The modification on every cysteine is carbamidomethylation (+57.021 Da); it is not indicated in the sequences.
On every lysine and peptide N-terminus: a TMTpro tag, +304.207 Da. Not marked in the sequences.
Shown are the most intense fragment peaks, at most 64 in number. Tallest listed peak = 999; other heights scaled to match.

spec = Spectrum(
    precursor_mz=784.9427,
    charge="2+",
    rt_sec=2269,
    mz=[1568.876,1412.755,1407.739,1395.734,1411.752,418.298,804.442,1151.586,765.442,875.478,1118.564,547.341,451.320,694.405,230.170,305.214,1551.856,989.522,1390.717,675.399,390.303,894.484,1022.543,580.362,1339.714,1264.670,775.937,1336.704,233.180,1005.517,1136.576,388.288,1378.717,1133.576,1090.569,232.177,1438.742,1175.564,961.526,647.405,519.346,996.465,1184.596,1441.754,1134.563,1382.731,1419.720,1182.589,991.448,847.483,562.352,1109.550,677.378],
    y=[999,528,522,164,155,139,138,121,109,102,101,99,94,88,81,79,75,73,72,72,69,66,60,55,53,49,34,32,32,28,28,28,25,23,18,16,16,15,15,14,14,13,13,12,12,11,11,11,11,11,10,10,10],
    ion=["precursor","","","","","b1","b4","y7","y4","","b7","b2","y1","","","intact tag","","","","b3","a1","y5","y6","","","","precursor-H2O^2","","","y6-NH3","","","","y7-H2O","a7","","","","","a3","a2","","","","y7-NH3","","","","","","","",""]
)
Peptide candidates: {"LEQEQADK": 0.70}
Observed mass: 1567.871 Da

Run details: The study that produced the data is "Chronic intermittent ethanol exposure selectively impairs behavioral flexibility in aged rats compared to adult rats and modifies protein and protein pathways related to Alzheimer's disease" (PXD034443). Species of origin: Rattus norvegicus. The sample: material: hippocampus; time: young adult (8 weeks old at start); tmt mix: ethanol gavage and water gavage rats; fraction: 16. Proteolysis: trypsin. Data acquired on Q Exactive HF.